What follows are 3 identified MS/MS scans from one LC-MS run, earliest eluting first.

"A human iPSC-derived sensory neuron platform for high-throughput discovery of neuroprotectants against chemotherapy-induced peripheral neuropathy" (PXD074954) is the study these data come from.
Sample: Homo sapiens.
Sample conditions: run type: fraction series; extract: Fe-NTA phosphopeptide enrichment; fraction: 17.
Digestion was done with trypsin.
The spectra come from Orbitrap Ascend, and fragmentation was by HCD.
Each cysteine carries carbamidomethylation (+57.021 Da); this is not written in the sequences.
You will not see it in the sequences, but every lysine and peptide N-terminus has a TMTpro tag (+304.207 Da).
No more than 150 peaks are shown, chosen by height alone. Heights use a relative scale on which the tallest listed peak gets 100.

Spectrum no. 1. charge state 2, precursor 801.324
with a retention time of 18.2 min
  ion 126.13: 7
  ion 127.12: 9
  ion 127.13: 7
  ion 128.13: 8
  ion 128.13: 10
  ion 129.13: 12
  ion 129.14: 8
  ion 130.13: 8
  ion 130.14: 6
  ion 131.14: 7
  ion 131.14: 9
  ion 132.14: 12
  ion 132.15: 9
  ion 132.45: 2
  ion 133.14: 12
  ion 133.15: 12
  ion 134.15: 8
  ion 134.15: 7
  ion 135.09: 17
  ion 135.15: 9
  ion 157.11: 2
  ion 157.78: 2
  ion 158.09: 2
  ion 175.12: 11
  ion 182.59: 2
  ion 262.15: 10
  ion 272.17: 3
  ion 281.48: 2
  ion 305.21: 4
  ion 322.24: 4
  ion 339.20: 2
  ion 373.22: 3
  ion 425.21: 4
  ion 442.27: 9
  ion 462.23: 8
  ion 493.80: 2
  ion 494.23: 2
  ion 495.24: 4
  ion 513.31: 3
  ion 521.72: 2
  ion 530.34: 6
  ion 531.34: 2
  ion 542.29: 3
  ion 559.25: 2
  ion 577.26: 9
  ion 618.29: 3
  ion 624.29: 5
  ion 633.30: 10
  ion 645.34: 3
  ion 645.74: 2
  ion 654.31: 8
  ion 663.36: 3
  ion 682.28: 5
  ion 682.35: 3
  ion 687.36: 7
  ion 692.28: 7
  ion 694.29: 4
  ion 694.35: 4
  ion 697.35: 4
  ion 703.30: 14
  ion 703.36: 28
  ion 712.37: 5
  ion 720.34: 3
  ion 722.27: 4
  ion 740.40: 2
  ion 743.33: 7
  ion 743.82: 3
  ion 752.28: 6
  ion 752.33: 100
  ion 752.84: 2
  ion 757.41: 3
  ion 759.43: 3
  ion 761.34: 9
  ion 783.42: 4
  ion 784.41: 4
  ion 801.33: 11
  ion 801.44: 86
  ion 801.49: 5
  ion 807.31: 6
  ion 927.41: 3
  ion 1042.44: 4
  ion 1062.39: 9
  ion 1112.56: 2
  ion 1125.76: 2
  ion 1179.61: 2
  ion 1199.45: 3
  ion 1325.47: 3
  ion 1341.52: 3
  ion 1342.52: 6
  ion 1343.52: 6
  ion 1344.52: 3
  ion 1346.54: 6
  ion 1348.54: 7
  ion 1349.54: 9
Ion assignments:
| m/z | ion |
|---|---|
| 175.12 | y1 +R |
| 262.15 | y2 +S |
| 462.23 | y4 +AE |
| 577.26 | y5 +D |
| 692.28 | y6 +D |
| 807.31 | y7 +D |
| 442.27 | b1 +H |
| 513.31 | b2 +A |
| 157.11 | y1-H2O |
| 158.09 | y1-NH3 |
| 559.25 | y5-H2O |
| 1062.39 | y10-H3PO4 |
| 697.35 | b4-H3PO4 |
| 927.41 | b6-H3PO4 |
| 1042.44 | b7-H3PO4 |
| 521.72 | b7-H3PO4 2+ |
| 752.33 | precursor-H3PO4 2+ |
| 305.21 | intact tag |
| 126.13 | reporter ion |
| 127.12 | reporter ion |
| 127.13 | reporter ion |
| 128.13 | reporter ion |
| 128.13 | reporter ion |
| 129.13 | reporter ion |
| 129.14 | reporter ion |
| 130.13 | reporter ion |
| 130.14 | reporter ion |
| 131.14 | reporter ion |
| 131.14 | reporter ion |
| 132.14 | reporter ion |
| 132.15 | reporter ion |
| 133.14 | reporter ion |
| 133.15 | reporter ion |
| 134.15 | reporter ion |
| 134.15 | reporter ion |
| 135.15 | reporter ion |
| 752.84 | precursor-H3PO4 2+ iso1 |
Interpretation: HAS[Phospho]DDDDAESR (0.99)
Chemical formula: C53[13C]7H94N17[15N]2O30P | Monoisotopic mass: 1600.6327 Da | Species: Homo sapiens

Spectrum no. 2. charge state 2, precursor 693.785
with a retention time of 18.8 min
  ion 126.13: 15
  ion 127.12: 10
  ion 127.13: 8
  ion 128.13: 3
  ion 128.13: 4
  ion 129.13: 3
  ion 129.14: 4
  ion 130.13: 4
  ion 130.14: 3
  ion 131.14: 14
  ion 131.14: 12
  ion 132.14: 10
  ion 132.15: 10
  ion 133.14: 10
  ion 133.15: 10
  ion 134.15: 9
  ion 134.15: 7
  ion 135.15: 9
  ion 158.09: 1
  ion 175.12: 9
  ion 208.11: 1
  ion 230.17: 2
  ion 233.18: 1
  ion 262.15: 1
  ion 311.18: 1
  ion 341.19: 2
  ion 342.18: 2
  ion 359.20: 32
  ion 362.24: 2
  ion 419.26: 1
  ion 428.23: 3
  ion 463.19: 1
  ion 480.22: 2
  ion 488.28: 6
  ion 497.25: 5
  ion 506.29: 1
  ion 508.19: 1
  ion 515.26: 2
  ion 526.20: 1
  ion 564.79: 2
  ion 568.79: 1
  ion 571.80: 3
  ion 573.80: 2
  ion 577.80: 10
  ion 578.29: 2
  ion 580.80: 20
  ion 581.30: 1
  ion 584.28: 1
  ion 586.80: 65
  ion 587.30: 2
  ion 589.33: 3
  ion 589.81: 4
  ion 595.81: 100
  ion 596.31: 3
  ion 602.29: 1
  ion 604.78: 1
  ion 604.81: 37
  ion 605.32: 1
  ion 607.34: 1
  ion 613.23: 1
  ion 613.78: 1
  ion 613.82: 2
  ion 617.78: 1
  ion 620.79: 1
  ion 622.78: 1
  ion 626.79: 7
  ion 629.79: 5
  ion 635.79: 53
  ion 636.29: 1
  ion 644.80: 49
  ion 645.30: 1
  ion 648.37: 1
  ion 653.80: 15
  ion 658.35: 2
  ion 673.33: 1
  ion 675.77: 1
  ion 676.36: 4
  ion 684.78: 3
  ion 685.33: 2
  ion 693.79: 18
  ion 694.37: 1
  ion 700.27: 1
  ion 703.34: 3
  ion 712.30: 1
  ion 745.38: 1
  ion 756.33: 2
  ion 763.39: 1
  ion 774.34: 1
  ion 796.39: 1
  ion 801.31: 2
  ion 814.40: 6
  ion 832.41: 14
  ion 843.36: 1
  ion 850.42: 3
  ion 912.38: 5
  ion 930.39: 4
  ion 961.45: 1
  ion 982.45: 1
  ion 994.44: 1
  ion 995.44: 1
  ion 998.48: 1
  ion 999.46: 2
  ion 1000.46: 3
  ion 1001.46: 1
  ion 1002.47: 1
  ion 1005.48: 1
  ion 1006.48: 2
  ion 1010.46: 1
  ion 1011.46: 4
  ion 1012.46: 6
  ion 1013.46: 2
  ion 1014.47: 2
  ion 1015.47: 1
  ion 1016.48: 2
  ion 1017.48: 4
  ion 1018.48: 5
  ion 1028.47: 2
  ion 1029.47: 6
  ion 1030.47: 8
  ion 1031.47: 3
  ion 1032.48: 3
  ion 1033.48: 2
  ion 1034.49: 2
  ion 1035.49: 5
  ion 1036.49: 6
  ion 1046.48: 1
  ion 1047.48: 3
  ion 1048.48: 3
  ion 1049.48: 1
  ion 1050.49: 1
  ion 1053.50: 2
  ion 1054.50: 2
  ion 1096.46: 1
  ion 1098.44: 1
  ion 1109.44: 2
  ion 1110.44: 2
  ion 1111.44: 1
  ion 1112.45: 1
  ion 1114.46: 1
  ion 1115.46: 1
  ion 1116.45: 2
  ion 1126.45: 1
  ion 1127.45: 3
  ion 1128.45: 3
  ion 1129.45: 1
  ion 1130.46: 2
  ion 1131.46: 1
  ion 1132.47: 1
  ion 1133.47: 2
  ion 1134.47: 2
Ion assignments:
| m/z | ion |
|---|---|
| 175.12 | y1 +R |
| 262.15 | y2 +S |
| 359.20 | y3 +P |
| 526.20 | y4 +S[Phospho] |
| 613.23 | y5 +S |
| 700.27 | y6 +S |
| 801.31 | y7 +T |
| 362.24 | b1 +G |
| 419.26 | b2 +G |
| 774.34 | b5 +S[Phospho]TS |
| 158.09 | y1-NH3 |
| 341.19 | y3-H2O |
| 342.18 | y3-NH3 |
| 428.23 | y4-H3PO4 |
| 508.19 | y4-H2O |
| 515.26 | y5-H3PO4 |
| 602.29 | y6-H3PO4 |
| 703.34 | y7-H3PO4 |
| 488.28 | b3-H3PO4 |
| 589.33 | b4-H3PO4 |
| 676.36 | b5-H3PO4 |
| 756.33 | b5-H2O |
| 763.39 | b6-H3PO4 |
| 843.36 | b6-H2O |
| 930.39 | b7-H3PO4 |
| 644.80 | precursor-H3PO4 2+ |
| 684.78 | precursor-H2O 2+ |
| 693.79 | precursor 2+ |
| 126.13 | reporter ion |
| 127.12 | reporter ion |
| 127.13 | reporter ion |
| 128.13 | reporter ion |
| 128.13 | reporter ion |
| 129.13 | reporter ion |
| 129.14 | reporter ion |
| 130.13 | reporter ion |
| 130.14 | reporter ion |
| 131.14 | reporter ion |
| 131.14 | reporter ion |
| 132.14 | reporter ion |
| 132.15 | reporter ion |
| 133.14 | reporter ion |
| 133.15 | reporter ion |
| 134.15 | reporter ion |
| 134.15 | reporter ion |
| 135.15 | reporter ion |
| 645.30 | precursor-H3PO4 2+ iso1 |
Interpretation: GGS[Phospho]TSSS[Phospho]PSR (0.98)
Chemical formula: C42[13C]7H86N14[15N]2O26P2 | Monoisotopic mass: 1385.5550 Da | Species: Homo sapiens

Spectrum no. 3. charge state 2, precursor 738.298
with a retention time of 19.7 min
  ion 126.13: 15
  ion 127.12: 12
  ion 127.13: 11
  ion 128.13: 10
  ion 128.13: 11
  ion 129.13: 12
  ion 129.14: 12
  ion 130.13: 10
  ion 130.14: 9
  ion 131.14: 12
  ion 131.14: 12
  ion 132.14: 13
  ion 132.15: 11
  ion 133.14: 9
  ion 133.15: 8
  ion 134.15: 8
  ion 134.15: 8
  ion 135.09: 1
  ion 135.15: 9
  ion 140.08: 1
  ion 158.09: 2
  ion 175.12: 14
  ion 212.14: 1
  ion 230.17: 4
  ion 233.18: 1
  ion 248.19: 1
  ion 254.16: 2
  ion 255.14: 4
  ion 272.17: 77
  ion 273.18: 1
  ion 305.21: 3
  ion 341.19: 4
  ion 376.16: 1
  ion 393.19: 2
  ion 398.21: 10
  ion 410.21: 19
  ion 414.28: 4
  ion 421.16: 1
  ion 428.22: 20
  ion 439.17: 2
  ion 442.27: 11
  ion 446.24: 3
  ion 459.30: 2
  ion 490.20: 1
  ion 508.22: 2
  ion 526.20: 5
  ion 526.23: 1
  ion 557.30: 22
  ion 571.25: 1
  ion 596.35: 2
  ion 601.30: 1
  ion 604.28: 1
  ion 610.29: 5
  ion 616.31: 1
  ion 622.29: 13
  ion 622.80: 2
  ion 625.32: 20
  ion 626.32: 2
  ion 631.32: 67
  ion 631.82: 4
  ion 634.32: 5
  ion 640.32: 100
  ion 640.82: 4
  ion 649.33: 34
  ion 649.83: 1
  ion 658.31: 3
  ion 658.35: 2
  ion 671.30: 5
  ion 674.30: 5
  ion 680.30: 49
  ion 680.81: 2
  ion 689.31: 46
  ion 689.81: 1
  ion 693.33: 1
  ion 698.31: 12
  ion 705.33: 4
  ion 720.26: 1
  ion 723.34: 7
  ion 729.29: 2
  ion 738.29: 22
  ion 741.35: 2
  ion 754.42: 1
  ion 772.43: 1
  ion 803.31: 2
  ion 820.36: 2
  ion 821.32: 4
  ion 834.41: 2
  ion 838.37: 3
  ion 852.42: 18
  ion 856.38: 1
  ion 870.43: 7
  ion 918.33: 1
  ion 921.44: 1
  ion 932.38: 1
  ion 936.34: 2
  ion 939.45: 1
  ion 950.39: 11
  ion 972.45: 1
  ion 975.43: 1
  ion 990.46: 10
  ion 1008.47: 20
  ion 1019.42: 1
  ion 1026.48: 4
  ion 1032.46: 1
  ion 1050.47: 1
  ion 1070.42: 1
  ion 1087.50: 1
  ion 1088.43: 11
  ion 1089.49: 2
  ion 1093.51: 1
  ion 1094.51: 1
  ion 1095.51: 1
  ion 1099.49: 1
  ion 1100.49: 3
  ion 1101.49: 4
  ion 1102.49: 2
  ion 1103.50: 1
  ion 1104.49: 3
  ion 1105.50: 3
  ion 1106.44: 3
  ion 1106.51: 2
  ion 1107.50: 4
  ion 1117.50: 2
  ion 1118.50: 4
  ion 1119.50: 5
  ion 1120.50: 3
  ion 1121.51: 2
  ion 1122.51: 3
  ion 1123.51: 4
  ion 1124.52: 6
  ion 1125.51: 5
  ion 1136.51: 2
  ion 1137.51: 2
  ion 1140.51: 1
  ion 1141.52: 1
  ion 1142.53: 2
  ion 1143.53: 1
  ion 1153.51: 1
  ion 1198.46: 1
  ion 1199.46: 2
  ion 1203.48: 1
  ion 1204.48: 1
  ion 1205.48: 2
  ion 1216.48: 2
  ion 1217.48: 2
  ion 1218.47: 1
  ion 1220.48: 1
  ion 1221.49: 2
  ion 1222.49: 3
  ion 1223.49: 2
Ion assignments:
| m/z | ion |
|---|---|
| 175.12 | y1 +R |
| 272.17 | y2 +P |
| 439.17 | y3 +S[Phospho] |
| 526.20 | y4 +S |
| 442.27 | b1 +H |
| 557.30 | b2 +D |
| 950.39 | b5 +T[Phospho]PD |
| 158.09 | y1-NH3 |
| 254.16 | y2-H2O |
| 255.14 | y2-NH3 |
| 341.19 | y3-H3PO4 |
| 421.16 | y3-H2O |
| 428.22 | y4-H3PO4 |
| 720.26 | y6-H2O |
| 821.32 | y7-H3PO4 |
| 936.34 | y8-H3PO4 |
| 852.42 | b5-H3PO4 |
| 932.38 | b5-H2O |
| 939.45 | b6-H3PO4 |
| 1019.42 | b6-H2O |
| 1106.44 | b7-H3PO4 |
| 414.28 | a1 |
| 689.31 | precursor-H3PO4 2+ |
| 729.29 | precursor-H2O 2+ |
| 305.21 | intact tag |
| 126.13 | reporter ion |
| 127.12 | reporter ion |
| 127.13 | reporter ion |
| 128.13 | reporter ion |
| 128.13 | reporter ion |
| 129.13 | reporter ion |
| 129.14 | reporter ion |
| 130.13 | reporter ion |
| 130.14 | reporter ion |
| 131.14 | reporter ion |
| 131.14 | reporter ion |
| 132.14 | reporter ion |
| 132.15 | reporter ion |
| 133.14 | reporter ion |
| 133.15 | reporter ion |
| 134.15 | reporter ion |
| 134.15 | reporter ion |
| 135.15 | reporter ion |
| 273.18 | y2 iso1 |
| 689.81 | precursor-H3PO4 2+ iso1 |
Interpretation: HDT[Phospho]PDSS[Phospho]PR (0.99)
Chemical formula: C48[13C]7H89N15[15N]2O26P2 | Monoisotopic mass: 1474.5815 Da | Species: Homo sapiens